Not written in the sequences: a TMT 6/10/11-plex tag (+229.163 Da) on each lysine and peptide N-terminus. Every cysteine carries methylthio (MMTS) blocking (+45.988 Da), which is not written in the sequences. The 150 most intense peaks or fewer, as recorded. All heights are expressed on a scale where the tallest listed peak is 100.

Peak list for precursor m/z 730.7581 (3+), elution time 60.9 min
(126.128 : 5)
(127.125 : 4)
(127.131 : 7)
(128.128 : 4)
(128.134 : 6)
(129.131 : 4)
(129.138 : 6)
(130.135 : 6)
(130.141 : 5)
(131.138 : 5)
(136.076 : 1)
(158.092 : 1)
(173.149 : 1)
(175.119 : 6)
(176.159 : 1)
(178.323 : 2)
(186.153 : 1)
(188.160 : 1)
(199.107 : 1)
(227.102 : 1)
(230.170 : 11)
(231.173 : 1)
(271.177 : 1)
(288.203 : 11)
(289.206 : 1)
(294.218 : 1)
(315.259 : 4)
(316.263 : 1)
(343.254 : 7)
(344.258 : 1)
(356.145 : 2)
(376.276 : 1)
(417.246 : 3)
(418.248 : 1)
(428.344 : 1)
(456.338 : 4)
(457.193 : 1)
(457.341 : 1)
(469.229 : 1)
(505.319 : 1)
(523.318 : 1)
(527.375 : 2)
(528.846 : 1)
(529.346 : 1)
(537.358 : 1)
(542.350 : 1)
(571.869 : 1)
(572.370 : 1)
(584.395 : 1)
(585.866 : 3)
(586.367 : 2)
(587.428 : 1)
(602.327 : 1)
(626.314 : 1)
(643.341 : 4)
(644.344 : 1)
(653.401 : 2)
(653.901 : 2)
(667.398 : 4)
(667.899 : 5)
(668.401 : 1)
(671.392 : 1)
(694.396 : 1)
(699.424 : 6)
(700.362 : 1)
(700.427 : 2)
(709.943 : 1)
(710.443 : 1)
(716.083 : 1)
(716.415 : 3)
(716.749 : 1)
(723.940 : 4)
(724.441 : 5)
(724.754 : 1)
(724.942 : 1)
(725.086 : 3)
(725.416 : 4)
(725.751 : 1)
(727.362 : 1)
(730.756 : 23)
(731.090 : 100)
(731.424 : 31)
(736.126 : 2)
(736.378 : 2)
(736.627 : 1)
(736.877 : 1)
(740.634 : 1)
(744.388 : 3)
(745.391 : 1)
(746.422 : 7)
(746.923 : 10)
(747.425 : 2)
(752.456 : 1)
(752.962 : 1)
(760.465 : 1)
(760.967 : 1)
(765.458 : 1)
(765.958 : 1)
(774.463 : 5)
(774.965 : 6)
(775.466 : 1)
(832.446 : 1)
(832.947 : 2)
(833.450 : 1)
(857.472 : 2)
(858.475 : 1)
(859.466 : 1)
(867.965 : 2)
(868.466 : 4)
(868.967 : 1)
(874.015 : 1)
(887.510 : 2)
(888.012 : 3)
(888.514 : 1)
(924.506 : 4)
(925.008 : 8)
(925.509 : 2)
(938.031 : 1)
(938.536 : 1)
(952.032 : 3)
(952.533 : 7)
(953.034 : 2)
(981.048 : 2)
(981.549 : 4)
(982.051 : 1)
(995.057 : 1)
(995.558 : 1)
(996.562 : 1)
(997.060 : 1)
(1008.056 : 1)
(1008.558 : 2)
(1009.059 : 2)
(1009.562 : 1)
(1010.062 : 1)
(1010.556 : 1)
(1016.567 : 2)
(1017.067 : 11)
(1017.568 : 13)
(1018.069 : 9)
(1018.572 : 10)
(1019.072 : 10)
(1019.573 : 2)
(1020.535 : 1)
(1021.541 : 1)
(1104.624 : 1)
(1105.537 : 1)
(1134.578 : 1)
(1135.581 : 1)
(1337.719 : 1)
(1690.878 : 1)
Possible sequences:
1. ILAGDKNYITPEELR, probability 99%
PTMs: only the fixed ones
Calculated monoisotopic mass: 2189.2462 Da
Precursor error: +2.9 ppm
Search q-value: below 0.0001
Protein match: Alpha-actinin-3 (Actn3, O88990)
Position in protein: 843-857
Species: Mus musculus
Observed mass: 2189.252 Da
Order not shown by the fragments: P11-E12
Marked peaks: {"730.756": "prec+++", "230.170": "whole tag", "288.203": "y(2)+", "746.923": "y(10)++ isotope", "925.008": "y(14)++ isotope", "343.254": "b(1)+", "127.131": "reporter", "746.422": "y(10)++", "774.965": "b(10)++ isotope", "128.134": "reporter", "699.424": "b(5)+", "130.135": "reporter", "129.138": "reporter", "175.119": "y(1)+", "126.128": "reporter", "724.441": "b(9)++ isotope", "774.463": "b(10)++", "131.138": "reporter", "130.141": "reporter", "667.899": "b(8)++ isotope", "128.128": "reporter", "315.259": "a(1)+", "129.131": "reporter", "723.940": "b(9)++", "924.506": "y(14)++", "127.125": "reporter", "667.398": "b(8)++", "456.338": "b(2)+", "725.416": "prec-NH3+++ isotope", "643.341": "y(5)+", "888.012": "b(12)++ isotope", "585.866": "b(7)++", "725.086": "prec-NH3+++", "744.388": "y(6)+", "952.032": "b(13)++", "417.246": "y(3)+", "527.375": "b(3)+", "832.947": "y(12)++ isotope", "700.427": "b(5)+ isotope", "925.509": "y(14)++ 2nd isotope", "356.145": "int. PEE", "887.510": "b(12)++", "857.472": "y(7)+", "867.965": "y(13)++", "747.425": "y(10)++ 2nd isotope", "586.367": "b(7)++ isotope", "832.446": "y(12)++", "775.466": "b(10)++ 2nd isotope", "626.314": "y(5)-NH3+", "289.206": "y(2)+ isotope", "1020.535": "y(8)+", "644.344": "y(5)+ isotope", "1021.541": "y(8)+ isotope", "765.958": "b(10)-H2O++ isotope", "271.177": "y(2)-NH3+", "765.458": "b(10)-H2O++", "745.391": "y(6)+ isotope", "227.102": "int. PE", "1134.578": "y(9)+", "1135.581": "y(9)+ isotope", "528.846": "b(6)++", "529.346": "b(6)++ isotope", "858.475": "y(7)+ isotope", "344.258": "b(1)+ isotope", "158.092": "y(1)-NH3+", "457.341": "b(2)+ isotope", "888.514": "b(12)++ 2nd isotope", "668.401": "b(8)++ 2nd isotope", "833.450": "y(12)++ 2nd isotope", "231.173": "whole tag isotope", "725.751": "prec-NH3+++ 2nd isotope", "724.942": "b(9)++ 2nd isotope", "199.107": "int. TP", "469.229": "int. PEEL", "418.248": "y(3)+ isotope", "136.076": "imm. Y", "457.193": "int. TPEE", "316.263": "a(1)+ isotope", "584.395": "b(4)+", "724.754": "prec-H2O+++", "727.362": "y(6)-NH3+", "428.344": "a(2)+"}

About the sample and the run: Organism of origin: Mus musculus. Tissue proteins extracted, trypsin digested, TMT 10-plex labeled and pooled; acetyl-lysine immunoaffinity enrichment, then TiO2 phosphopeptide enrichment of flow-through; 2D nanoLC-MS/MS on Dionex UltiMate 3000 with Orbitrap Fusion Lumos, MS2 quantification. Sample conditions: strain: C57BL/6J; material: quadriceps muscle; extract: TiO2 phosphopeptide enrichment (acetyl-lysine flow-through); sex: male; mixed groups: young, aged, aged + Corylin, pooled reference. The protease here was trypsin. The experiment used Orbitrap Fusion Lumos as its mass spectrometer.